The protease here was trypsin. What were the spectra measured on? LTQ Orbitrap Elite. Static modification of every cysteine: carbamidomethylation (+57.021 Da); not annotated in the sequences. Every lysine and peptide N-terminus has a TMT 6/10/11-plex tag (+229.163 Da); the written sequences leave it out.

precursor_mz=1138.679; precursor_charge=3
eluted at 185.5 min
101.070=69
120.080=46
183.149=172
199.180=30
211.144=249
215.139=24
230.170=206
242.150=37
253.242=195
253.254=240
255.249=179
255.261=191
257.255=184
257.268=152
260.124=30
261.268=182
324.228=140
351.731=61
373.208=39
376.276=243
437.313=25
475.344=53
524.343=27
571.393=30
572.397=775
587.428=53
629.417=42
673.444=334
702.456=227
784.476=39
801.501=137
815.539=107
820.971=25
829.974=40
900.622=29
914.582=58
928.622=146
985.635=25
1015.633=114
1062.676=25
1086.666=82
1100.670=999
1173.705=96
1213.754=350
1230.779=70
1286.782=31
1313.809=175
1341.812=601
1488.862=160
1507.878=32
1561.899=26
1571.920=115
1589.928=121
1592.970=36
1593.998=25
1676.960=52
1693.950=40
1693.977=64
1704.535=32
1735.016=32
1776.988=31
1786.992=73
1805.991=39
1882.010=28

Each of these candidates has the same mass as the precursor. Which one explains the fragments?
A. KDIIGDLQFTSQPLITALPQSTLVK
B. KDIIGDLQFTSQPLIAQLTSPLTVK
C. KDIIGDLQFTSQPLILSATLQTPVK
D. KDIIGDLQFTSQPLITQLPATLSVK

Candidate C.

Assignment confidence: very high
Peak assignments: 376.276 -> y1, 475.344 -> y2, 572.397 -> y3, 673.444 -> y4, 801.501 -> y5, 914.582 -> y6, 1015.633 -> y7, 1086.666 -> y8, 1173.705 -> y9, 1286.782 -> y10, 587.428 -> b1, 702.456 -> b2, 351.731 -> b2(2+), 815.539 -> b3, 928.622 -> b4, 985.635 -> b5, 1100.670 -> b6, 1213.754 -> b7, 1341.812 -> b8, 1589.928 -> b10, 1676.960 -> b11, 784.476 -> y5-17, 1592.970 -> y13-17, 1571.920 -> b10-18, 829.974 -> b11-18(2+), 1786.992 -> b12-18, 900.622 -> a4, 1313.809 -> a8, 183.149 -> internal PL-28, 211.144 -> internal PL, 215.139 -> internal TL, 242.150 -> internal LQ, 260.124 -> internal SAT, 324.228 -> internal PLI, 373.208 -> internal LSAT, 437.313 -> internal PLIL, 524.343 -> internal PLILS, 101.070 -> imm Q, 120.080 -> imm F, 230.170 -> intact tag